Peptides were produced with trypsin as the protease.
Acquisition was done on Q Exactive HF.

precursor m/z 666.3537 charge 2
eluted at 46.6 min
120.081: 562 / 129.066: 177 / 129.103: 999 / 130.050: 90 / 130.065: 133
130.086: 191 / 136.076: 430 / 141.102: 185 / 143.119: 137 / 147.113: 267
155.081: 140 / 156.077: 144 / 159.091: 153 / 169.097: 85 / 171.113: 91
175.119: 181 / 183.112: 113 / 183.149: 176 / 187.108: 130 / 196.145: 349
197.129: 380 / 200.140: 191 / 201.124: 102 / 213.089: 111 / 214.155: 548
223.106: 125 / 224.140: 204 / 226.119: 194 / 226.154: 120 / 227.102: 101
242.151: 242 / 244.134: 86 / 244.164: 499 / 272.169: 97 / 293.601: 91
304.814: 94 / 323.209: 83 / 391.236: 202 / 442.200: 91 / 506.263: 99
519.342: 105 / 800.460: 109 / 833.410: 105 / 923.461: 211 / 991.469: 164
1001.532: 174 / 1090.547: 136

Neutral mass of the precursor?
M = (m/z − 1.00728) × 2 = 1330.693 Da.

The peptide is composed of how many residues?
A total of 13 residues.

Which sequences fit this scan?
1. QLVSAGNGVDFPK - secure, 99%

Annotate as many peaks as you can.
- y(1), 147.113
- y(2), 244.164
- y(3), 391.236
- y(4), 506.263
- y(8), 833.410
- y(10), 991.469
- y(11), 1090.547
- b(2), 242.151
- y(1)-H2O, 129.103
- y(1)-NH3, 130.086
- y(2)-H2O, 226.154
- b(2)-H2O, 224.140
- b(3)-H2O, 323.209
- b(10)-H2O, 923.461
- a(2), 214.155
- immonium F, 120.081